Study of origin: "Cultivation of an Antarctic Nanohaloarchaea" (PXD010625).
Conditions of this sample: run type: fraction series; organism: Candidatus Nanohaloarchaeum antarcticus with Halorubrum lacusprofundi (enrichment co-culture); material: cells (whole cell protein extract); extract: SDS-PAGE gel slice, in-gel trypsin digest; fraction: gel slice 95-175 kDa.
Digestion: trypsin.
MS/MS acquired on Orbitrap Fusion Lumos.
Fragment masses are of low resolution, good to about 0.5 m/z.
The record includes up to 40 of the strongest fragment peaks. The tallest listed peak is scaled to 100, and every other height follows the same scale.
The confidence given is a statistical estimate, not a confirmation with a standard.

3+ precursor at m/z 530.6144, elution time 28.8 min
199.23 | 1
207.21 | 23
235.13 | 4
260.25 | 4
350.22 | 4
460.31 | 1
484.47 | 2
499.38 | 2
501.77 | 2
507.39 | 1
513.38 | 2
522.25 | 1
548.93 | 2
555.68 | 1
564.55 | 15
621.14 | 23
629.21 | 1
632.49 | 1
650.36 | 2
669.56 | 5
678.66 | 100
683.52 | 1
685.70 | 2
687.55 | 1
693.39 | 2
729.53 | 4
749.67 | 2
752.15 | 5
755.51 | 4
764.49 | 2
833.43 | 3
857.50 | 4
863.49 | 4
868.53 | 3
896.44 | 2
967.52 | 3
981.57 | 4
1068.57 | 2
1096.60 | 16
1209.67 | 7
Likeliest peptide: SFDINRPGATAAELK
How sure: 99%
Molecular formula: C69H112N20O23
Precursor mass error: +0.3 ppm
Explained intensity: 70%
Matched peaks: 678.66 (y13^2+), 207.21 (a2), 621.14 (y12^2+), 564.55 (y11^2+), 669.56 (y13-18^2+), 752.15 (y14^2+), 235.13 (b2), 350.22 (b3), 260.25 (y2), 857.50 (y9)